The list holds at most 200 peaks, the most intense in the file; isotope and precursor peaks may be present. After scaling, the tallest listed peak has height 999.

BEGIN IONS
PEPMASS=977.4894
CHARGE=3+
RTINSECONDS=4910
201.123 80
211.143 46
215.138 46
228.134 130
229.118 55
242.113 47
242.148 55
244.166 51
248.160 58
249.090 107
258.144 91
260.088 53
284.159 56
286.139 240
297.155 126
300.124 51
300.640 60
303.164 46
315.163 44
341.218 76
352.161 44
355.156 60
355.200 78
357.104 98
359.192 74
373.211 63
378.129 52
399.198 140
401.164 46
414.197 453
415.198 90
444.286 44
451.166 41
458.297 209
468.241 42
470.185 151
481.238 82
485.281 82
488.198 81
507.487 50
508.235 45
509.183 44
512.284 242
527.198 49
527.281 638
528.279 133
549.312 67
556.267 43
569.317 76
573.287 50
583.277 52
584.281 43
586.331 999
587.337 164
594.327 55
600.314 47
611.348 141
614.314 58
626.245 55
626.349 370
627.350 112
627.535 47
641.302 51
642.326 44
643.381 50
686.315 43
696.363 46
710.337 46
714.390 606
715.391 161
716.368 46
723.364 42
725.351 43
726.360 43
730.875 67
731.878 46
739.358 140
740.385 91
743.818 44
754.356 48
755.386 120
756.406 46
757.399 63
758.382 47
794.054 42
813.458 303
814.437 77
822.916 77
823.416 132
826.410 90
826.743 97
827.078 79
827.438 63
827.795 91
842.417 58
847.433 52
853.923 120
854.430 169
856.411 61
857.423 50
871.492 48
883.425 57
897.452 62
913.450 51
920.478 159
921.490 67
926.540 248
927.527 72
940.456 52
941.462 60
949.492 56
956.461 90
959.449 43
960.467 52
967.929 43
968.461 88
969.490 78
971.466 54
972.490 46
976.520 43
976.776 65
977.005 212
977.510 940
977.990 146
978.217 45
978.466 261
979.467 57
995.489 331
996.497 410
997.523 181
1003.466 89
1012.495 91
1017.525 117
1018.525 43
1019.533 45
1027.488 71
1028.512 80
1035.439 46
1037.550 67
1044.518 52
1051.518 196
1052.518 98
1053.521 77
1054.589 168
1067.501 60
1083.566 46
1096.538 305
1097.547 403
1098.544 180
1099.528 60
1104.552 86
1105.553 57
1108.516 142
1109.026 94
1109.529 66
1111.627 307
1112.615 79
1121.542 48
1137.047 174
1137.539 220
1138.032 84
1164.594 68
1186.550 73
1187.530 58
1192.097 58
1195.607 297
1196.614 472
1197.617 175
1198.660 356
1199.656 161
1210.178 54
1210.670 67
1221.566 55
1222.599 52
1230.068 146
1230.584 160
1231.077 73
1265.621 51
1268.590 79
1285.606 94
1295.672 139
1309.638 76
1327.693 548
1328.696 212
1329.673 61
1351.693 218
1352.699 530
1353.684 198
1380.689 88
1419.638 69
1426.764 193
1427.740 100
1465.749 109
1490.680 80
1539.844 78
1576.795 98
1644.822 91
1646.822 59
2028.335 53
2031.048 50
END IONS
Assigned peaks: y2 +TK (248.160), y4 +PI (458.297), y6 +GQ (643.381), y7 +N (757.399), y8 +Y (920.478), y9 +M (1051.518), y10 +I (1164.594), y13 2+ +PAQ (730.875), y15 +PS (1644.822), y15 2+ (822.916), y21 2+ (1137.047), b6 (600.314), b12 (1186.550), b13 +V (1285.606), y5-NH3 (569.317), y6-NH3 (626.349), y7-NH3 (740.385), y18-H2O 2+ (956.461), b6-NH3 (583.277), b8-NH3 (754.356), b13-NH3 (1268.590), parent-NH3 3+ (971.466), b6-NH3 iso1 (584.281), y6-NH3 iso1 (627.350), y15 2+ iso1 (823.416), y8 iso1 (921.490), y9 iso1 (1052.518), y9 iso2 (1053.521)
First choice: MGQLGLGNQTDAVPSPAQIMYNGQPITK isolated at M+1, probability 85%
Modified residues: none
Elemental formula: C126H205N35O41S2
Share of listed intensity explained: 12%
Bond coverage: 12 of 27

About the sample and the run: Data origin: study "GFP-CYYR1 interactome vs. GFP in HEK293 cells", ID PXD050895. The biological material was derived from Homo sapiens. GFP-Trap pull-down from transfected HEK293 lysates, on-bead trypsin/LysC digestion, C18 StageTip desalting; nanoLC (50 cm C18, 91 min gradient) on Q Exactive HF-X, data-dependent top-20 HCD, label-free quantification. Recorded for this sample: strain: HEK293; material: cell lysate; extract: GFP-Trap affinity pull-down. Protease for the digest: trypsin. Instrument and fragmentation method: Q Exactive HF-X, HCD.